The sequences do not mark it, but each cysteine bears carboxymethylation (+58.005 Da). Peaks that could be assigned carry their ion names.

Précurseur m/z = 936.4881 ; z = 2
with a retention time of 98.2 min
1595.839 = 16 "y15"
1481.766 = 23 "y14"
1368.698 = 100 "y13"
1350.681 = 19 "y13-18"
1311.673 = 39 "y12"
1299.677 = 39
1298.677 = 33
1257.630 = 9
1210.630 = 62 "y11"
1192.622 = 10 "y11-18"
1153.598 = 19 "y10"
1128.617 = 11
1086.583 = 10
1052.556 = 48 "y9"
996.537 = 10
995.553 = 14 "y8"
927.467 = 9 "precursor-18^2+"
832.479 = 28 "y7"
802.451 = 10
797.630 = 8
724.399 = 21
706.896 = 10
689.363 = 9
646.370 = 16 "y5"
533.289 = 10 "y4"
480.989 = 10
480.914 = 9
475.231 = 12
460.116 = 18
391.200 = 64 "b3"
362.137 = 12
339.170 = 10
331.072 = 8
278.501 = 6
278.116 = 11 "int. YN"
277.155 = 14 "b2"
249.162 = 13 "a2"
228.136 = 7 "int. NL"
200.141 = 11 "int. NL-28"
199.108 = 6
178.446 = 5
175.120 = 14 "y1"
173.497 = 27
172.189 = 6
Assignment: IYNLGTGTGYSVLQMVR
How sure: 99%
Modifications: none; Chemical formula: C83H134N22O25S; Error: +0.3 ppm; Measured neutral mass: 1870.962 Da

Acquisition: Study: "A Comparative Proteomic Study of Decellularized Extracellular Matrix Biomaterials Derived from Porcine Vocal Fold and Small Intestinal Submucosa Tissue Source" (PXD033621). The material is from Sus scrofa. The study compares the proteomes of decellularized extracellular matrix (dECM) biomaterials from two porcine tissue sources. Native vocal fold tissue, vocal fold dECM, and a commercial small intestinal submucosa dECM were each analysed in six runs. Sample details: material: vocal fold; treatment: decellularized. Peptides were produced with trypsin as the protease. Run on Orbitrap Fusion.